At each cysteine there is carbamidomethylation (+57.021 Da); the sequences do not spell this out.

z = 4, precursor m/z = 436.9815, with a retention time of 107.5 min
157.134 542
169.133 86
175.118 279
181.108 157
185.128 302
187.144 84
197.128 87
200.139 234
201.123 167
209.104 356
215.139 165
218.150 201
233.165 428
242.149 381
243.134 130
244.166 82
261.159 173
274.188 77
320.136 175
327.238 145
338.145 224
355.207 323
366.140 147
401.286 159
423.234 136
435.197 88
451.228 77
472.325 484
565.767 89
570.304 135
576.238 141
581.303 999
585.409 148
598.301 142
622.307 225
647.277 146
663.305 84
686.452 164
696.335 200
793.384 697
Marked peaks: y2+ = 218.150 | y3+ = 355.207 | y5+ = 581.303 | y6+ = 696.335 | y7+ = 793.384 | y10++ = 565.767 | y11++ = 622.307 | b2+ = 185.128 | b3+ = 242.149 | y2-H2O+ = 200.139 | y2-NH3+ = 201.123 | a2+ = 157.134 | int(AH-CO) = 181.108 | int(AH) = 209.104 | int(LE-CO) = 215.139 | int(LF-CO) = 233.165 | int(LE) = 243.134 | int(LF) = 261.159 | int(EAH-H2O) = 320.136 | int(EAH) = 338.145 | int(EAHP) = 435.197 | int(LEAH) = 451.228 | int(PDPEH) = 576.238 | int(PDPEHA) = 647.277
Best match: LAGLFLEAHPDPEHAK - near certain
Elemental formula: C80H121N21O23; Precursor mass error: +1.4 ppm; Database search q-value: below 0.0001; From protein: 2-dehydro-3-deoxyphosphooctonate aldolase (kdsA, Q9ZFK4); Residues: 231-246; Observed mass: 1743.897 Da; Residues the ladder does not order: L1-A2, L4-F5, E7-H9, P12-E13, A15-K16

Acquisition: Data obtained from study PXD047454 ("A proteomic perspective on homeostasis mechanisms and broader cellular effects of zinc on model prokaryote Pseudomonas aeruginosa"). Organism of origin: Pseudomonas aeruginosa PAO1. Cell pellets lysed in HEPES/SDS, benzonase, DTT/iodoacetamide, magnetic bead (SP3-like) clean-up, trypsin digestion; C18 nanoLC 240-min gradient on Q Exactive, DDA top10 and DIA 24 m/z windows. Conditions of this sample: material: cells; medium: M9 minimal medium; time: 16 h (mid-log phase). Proteolytic enzyme: trypsin. The experiment used Q Exactive as its mass spectrometer.